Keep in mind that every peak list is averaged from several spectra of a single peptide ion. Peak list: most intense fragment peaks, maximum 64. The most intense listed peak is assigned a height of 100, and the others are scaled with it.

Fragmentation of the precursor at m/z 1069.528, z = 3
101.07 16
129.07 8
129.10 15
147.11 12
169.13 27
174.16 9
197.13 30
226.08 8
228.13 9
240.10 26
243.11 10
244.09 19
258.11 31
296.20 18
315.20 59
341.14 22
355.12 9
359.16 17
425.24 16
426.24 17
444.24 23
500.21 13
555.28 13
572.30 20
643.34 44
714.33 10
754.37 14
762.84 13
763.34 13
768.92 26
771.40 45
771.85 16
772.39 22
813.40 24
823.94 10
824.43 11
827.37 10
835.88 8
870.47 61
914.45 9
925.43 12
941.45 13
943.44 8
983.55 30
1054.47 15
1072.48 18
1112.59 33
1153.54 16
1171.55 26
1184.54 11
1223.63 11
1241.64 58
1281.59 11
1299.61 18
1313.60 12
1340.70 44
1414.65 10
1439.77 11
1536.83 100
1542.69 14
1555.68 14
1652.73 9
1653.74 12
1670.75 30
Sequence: EQTPEKETEVQNEQPVVEEIVQAQEPAK
Estimated probability: 0.99
Backbone bonds with an ion: 20 of 27
Order not shown by the fragments: E1-Q2, P4-T8, N12-E13, P26-A27
Explained peaks:
101.07 16 Q immonium
129.07 8 n/a
129.10 15 y1-H2O
147.11 12 y1
169.13 27 internal PV-CO
174.16 9 n/a
197.13 30 internal PV
226.08 8 internal NE-H2O
228.13 9 internal VQ
240.10 26 b2-H2O
243.11 10 internal QN
244.09 19 internal NE
258.11 31 b2
296.20 18 internal PVV
315.20 59 y3
341.14 22 b3-H2O
355.12 9 n/a
359.16 17 b3
425.24 16 internal PVVE
426.24 17 y4-H2O
444.24 23 y4
500.21 13 internal QNEQ
555.28 13 y5-NH3
572.30 20 y5
643.34 44 y6
714.33 10 internal PEKETE
754.37 14 y7-NH3
762.84 13 b13-H2O^2+
763.34 13 b13-NH3^2+
768.92 26 y14^2+
771.40 45 y7
771.85 16 b13^2+
772.39 22 n/a
813.40 24 n/a
823.94 10 y15-H2O^2+
824.43 11 y15-NH3^2+
827.37 10 b14-NH3^2+
835.88 8 b14^2+
870.47 61 y8
914.45 9 n/a
925.43 12 b8-H2O
941.45 13 n/a
943.44 8 b8
983.55 30 y9
1054.47 15 b9-H2O
1072.48 18 b9
1112.59 33 y10
1153.54 16 b10-H2O
1171.55 26 b10
1184.54 11 n/a
1223.63 11 y11-H2O
1241.64 58 y11
1281.59 11 b11-H2O
1299.61 18 b11
1313.60 12 n/a
1340.70 44 y12
1414.65 10 n/a
1439.77 11 y13
1536.83 100 y14
1542.69 14 b13
1555.68 14 n/a
1652.73 9 b14-H2O
1653.74 12 b14-NH3
1670.75 30 b14

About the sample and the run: Sample source (organism): Escherichia coli. Precursors were fragmented using HCD.